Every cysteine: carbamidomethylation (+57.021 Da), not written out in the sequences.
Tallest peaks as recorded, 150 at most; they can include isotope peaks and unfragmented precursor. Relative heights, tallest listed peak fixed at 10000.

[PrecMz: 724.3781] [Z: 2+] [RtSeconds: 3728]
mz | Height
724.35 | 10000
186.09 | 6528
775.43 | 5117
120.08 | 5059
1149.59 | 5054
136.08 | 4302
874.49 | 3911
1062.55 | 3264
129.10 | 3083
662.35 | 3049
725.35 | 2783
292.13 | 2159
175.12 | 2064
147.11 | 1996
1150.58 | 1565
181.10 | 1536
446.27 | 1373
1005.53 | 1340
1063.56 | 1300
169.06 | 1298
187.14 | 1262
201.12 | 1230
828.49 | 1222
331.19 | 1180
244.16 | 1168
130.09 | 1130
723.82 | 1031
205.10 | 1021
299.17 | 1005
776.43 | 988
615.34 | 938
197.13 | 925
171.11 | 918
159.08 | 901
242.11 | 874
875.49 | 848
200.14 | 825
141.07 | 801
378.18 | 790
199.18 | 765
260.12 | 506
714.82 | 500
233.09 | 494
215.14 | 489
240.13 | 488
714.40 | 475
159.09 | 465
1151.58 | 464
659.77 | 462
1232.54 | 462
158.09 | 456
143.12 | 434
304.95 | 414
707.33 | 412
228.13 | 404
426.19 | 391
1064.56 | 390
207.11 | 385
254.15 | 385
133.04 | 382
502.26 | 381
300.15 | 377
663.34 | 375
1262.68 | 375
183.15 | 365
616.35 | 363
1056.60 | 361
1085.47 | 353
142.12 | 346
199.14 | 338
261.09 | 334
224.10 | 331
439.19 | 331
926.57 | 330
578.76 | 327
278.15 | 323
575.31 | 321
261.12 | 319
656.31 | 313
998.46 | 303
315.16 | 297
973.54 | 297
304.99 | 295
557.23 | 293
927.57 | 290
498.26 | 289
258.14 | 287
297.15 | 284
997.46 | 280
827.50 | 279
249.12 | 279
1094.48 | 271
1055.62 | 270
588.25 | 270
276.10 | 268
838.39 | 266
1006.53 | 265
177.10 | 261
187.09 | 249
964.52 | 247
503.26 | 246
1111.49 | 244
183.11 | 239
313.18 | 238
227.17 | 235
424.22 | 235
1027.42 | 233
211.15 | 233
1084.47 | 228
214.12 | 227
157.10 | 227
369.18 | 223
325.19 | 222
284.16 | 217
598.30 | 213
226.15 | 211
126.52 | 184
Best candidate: ANLSGMVISEATVR
Certainty: high
Modifications: none
Theoretical neutral mass: 1446.7501 Da
Error: -5.8 ppm
Intensity explained: 40%
Bond coverage: 10 of 13
Protein: WD repeat-containing protein 76 (Wdr76, A6PWY4)
Residues: 295-308
Species: Mus musculus
Observed mass: 1446.742 Da
Peak annotations: 175.12: y1, 446.27: y4, 575.31: y5, 662.35: y6, 775.43: y7, 874.49: y8, 1005.53: y9, 1062.55: y10, 1149.59: y11, 1262.68: y12, 186.09: b2, 299.17: b3, 169.06: b2-NH3, 369.18: b4-NH3, 426.19: b5-NH3, 557.23: b6-NH3, 656.31: b7-NH3, 158.09: a2, 183.11: internal LS-H2O, 200.14: internal NL-CO, 201.12: internal LS, 228.13: internal NL, 240.13: internal LSG-H2O, 258.14: internal LSG, 276.10: internal SGM, 187.09: b2 isotope, 776.43: y7 isotope, 875.49: y8 isotope, 1006.53: y9 isotope, 1063.56: y10 isotope, 1064.56: y10 2nd isotope
Further peaks fit a co-eluting peptide: TGTMEVLVLGNPSK (2+), giving 147.11: y1, 159.08: b2, 260.12: b3, 331.19: y3, 502.26: y5, 827.50: y8

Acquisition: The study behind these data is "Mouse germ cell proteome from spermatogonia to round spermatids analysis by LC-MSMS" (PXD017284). Species of origin: Mus musculus. Enzyme: trypsin. Spectra were acquired by HCD fragmentation; the instrument was Q Exactive HF.